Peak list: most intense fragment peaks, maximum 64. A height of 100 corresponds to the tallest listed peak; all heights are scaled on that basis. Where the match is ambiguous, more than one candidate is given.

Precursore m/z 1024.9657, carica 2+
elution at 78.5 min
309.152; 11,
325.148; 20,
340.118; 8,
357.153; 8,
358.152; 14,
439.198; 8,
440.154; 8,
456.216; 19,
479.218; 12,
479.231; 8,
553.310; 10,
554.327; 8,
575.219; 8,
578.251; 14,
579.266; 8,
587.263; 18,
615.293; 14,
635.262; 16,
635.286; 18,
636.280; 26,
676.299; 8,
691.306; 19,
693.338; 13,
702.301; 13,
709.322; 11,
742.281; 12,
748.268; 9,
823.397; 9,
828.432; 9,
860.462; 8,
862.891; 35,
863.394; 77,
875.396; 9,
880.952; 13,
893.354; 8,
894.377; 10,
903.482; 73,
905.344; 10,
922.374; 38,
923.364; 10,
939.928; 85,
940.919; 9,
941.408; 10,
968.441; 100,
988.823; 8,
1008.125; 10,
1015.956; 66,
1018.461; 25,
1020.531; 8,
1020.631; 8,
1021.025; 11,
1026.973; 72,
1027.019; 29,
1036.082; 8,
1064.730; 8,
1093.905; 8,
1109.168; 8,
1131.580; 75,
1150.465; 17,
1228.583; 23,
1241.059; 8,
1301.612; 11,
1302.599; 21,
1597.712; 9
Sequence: (+42.01)-AGPGPGPGDPDEQYDFLFK 90%
Mass error: +0.2 ppm
Share of listed intensity explained: 28%
Backbone bonds with an ion: 6 of 18
Taxon: Homo sapiens
Order not fixed by the main ion series: P3-G4, P5-G6, P7-D9, P10-D15, F16-K19
Annotated peaks:
309.152; 11 [internal GPGP],
325.148; 20 [b4],
340.118; 8 [?],
357.153; 8 [?],
358.152; 14 [?],
439.198; 8 [?],
440.154; 8 [?],
456.216; 19 [?],
479.218; 12 [?],
479.231; 8 [b6],
553.310; 10 [?],
554.327; 8 [y4],
575.219; 8 [?],
578.251; 14 [?],
579.266; 8 [?],
587.263; 18 [?],
615.293; 14 [b8-H2O],
635.262; 16 [?],
635.286; 18 [?],
636.280; 26 [?],
676.299; 8 [?],
691.306; 19 [?],
693.338; 13 [?],
702.301; 13 [?],
709.322; 11 [?],
742.281; 12 [?],
748.268; 9 [?],
823.397; 9 [?],
828.432; 9 [?],
860.462; 8 [?],
862.891; 35 [y15^2],
863.394; 77 [?],
875.396; 9 [?],
880.952; 13 [?],
893.354; 8 [?],
894.377; 10 [?],
903.482; 73 [?],
905.344; 10 [?],
922.374; 38 [?],
923.364; 10 [?],
939.928; 85 [y17^2],
940.919; 9 [?],
941.408; 10 [?],
968.441; 100 [y18^2],
988.823; 8 [?],
1008.125; 10 [?],
1015.956; 66 [precursor-H2O^2],
1018.461; 25 [?],
1020.531; 8 [?],
1020.631; 8 [?],
1021.025; 11 [?],
1026.973; 72 [?],
1027.019; 29 [?],
1036.082; 8 [?],
1064.730; 8 [?],
1093.905; 8 [?],
1109.168; 8 [?],
1131.580; 75 [?],
1150.465; 17 [?],
1228.583; 23 [?],
1241.059; 8 [?],
1301.612; 11 [y10],
1302.599; 21 [?],
1597.712; 9 [?]

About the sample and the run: The sample material stems from Homo sapiens. Conditions of this sample: material: esophagogastric junction tissue. The proteins had been digested by trypsin. Spectra from autoflex.